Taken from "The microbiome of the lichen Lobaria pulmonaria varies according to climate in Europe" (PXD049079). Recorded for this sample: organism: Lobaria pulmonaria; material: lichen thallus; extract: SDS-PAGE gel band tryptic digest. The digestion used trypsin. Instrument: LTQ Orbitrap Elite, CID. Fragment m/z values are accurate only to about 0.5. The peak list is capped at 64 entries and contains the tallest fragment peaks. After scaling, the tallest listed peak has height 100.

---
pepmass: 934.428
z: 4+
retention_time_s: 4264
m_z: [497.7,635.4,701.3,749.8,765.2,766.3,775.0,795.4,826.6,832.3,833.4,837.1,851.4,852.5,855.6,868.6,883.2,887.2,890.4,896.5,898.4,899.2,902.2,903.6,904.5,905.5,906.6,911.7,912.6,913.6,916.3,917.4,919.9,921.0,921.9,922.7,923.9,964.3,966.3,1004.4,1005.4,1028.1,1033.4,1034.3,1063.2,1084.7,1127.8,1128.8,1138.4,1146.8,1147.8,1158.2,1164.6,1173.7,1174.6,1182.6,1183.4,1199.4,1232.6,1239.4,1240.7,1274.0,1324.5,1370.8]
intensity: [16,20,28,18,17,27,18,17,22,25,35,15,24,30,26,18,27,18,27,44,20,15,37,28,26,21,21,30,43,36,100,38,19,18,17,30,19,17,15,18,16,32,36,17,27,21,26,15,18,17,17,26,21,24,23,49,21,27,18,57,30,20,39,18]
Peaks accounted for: b9(2+) at 497.7; y5 at 635.4; b12(2+) at 701.3; b7 at 766.3; b13(2+) at 775.0; b14(2+) at 832.3; y7 at 851.4; b15(2+) at 896.5; b17(2+) at 1004.4; b18(2+) at 1033.4; b23(2+) at 1239.4; y12 at 1370.8
Matches:
1) HSHYAAVNNPYFFDQTDGGN[Deamidated]GALSTFASESPIYR: 0.60
2) HSHYAAVNNPYFFDQTDGGNGALSTFASESPIYR with an M+1 precursor: 0.30
Deamidation and a 13C precursor both add about 1 Da.
Observed mass: 3733.683 Da